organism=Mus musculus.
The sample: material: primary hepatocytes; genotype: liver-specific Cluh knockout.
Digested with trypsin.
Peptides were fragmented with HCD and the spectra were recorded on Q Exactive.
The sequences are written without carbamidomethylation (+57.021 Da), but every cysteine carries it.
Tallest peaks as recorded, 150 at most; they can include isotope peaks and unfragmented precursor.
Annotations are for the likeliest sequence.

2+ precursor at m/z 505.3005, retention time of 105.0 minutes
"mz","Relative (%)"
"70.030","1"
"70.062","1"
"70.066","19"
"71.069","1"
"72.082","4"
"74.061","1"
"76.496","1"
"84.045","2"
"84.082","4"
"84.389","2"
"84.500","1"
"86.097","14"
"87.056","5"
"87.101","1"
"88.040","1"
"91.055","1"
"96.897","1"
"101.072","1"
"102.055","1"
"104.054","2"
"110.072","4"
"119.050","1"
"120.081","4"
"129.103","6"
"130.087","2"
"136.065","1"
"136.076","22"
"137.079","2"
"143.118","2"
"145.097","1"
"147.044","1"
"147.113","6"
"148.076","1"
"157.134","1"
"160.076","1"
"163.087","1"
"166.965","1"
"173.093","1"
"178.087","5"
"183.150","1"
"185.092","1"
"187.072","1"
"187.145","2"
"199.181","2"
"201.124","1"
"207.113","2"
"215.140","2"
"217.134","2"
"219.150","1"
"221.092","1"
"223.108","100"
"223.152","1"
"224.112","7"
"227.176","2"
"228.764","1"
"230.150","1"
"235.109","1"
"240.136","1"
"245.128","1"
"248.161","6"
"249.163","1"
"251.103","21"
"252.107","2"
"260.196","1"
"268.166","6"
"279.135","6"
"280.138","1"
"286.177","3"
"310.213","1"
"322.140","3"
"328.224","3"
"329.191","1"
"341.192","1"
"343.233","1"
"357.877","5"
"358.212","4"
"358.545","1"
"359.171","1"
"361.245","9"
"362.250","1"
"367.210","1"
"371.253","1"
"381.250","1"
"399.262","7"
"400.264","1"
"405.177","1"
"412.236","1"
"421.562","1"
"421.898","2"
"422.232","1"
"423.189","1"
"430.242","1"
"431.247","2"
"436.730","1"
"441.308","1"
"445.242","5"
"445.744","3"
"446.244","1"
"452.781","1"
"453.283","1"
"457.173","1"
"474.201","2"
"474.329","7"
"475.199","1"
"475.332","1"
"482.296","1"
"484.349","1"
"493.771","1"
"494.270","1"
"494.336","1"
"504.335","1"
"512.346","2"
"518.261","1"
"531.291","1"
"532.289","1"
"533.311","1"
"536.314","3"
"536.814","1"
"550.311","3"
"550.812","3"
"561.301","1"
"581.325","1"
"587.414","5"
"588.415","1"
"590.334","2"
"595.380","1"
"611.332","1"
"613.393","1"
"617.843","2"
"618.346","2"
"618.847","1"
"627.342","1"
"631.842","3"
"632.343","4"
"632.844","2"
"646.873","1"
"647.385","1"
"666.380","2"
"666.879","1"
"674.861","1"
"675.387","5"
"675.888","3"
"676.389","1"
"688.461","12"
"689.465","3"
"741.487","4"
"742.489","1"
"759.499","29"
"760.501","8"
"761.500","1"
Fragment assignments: Imm-T = 74.061; Imm-K-NH3 = 84.082; Imm-L/I = 86.097; Imm-L/I isotope = 87.101; y1-H2O = 129.103; y1-NH3 = 130.087; Imm-Y = 136.076; Imm-Y isotope = 137.079; AT-CO internal = 145.097; y1 = 147.113; AT internal = 173.093; TI-CO internal = 187.145; II-CO internal = 199.181; YA-CO internal = 207.113; TI internal = 215.140; a2 = 223.108; a2 isotope = 224.112; II internal = 227.176; y2-H2O = 230.150; YA internal = 235.109; y2 = 248.161; y2 isotope = 249.163; b2 = 251.103; b2 isotope = 252.107; ATI-H2O internal = 268.166; ATI internal = 286.177; TII-H2O internal = 310.213; b3 = 322.140; TII internal = 328.224; y3-H2O = 343.233; y3 = 361.245; y3 isotope = 362.250; ATII internal = 399.262; ATII internal isotope = 400.264; b4-H2O = 405.177; b4 = 423.189; TIIL internal = 441.308; y8-H2O^2+ = 452.781; y8-H2O^2+ isotope = 453.283; y4 = 474.329; y4 isotope = 475.332; b5-H2O = 518.261; y5 = 587.414; y5 isotope = 588.415; y6 = 688.461; y6 isotope = 689.465; y7-H2O = 741.487; y7-H2O isotope = 742.489; y7 = 759.499; y7 isotope = 760.501; y7 2nd isotope = 761.500
Putative IDs:
1. SYATIILTK (0.99)
Mods: none; Elemental formula: C47H80N10O14; Theoretical neutral mass: 1008.5855 Da; Precursor mass error: +0.9 ppm; Bond coverage: 7 of 8; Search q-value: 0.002; Protein: Microsomal glutathione S-transferase 1 (Mgst1, Q91VS7); Organism: Mus musculus; Termini: one end was not made by the enzyme; Residues whose order the peaks leave open: S1-Y2